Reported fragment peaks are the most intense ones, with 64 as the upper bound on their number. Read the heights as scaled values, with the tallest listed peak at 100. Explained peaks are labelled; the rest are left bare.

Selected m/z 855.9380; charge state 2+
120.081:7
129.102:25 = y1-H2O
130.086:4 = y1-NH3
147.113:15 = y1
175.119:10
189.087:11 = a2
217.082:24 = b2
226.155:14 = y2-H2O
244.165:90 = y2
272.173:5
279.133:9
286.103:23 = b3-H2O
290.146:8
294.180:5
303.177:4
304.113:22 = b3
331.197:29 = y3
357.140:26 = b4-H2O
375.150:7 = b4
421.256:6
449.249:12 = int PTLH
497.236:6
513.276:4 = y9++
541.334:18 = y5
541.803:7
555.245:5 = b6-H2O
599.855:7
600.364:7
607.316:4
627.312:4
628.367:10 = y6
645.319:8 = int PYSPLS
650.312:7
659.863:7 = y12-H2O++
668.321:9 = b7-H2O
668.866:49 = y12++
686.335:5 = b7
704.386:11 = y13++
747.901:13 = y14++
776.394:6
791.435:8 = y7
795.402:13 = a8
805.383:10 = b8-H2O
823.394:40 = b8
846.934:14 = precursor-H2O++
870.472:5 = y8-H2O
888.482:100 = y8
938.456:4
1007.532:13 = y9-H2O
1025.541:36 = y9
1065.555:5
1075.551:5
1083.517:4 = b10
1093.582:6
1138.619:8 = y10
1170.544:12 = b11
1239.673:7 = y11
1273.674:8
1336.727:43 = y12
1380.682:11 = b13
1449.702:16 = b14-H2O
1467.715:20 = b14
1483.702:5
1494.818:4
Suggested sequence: SESAPTLHPYSPLSPK [0.99]
PTMs: none; Share of listed intensity explained: 85%; Cleavages seen: 13 of 15; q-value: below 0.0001; Measured neutral mass: 1709.861 Da; Residues whose order the peaks leave open: S1-E2, P12-L13

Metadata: The study's record names Homo sapiens and Mus musculus. Peptides were produced with trypsin as the protease. What were the spectra measured on? Q Exactive.